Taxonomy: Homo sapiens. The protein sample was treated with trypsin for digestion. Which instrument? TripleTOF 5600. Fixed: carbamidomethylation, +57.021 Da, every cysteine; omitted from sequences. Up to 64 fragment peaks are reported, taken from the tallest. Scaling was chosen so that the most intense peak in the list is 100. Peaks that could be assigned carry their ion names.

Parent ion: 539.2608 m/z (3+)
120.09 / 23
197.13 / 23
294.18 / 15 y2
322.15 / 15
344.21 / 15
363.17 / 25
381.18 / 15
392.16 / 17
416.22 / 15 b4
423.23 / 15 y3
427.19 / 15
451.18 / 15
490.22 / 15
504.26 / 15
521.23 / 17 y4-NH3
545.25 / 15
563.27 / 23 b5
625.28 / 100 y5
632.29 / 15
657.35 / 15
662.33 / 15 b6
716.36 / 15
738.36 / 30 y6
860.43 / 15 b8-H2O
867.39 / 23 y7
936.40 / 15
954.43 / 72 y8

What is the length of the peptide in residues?
14 residues in total.

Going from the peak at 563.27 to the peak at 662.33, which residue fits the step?
The observed gap, 99.06, agrees with the residue mass of valine (V), 99.07.

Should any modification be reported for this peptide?
Negative.

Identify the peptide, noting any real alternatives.
1. QISSFVSEISDEFK (99%)

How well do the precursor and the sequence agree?
The deviation from the calculated m/z of 539.2665 is -10.6 ppm.

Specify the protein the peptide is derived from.
Coatomer subunit gamma-2 (COPG2, Q9UBF2), residues 363 to 376.

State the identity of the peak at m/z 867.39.
m/z 867.39 is identified as y7, representing the last 7 residues (EISDEFK), charge 1+.

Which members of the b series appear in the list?
b4, b5 and b6.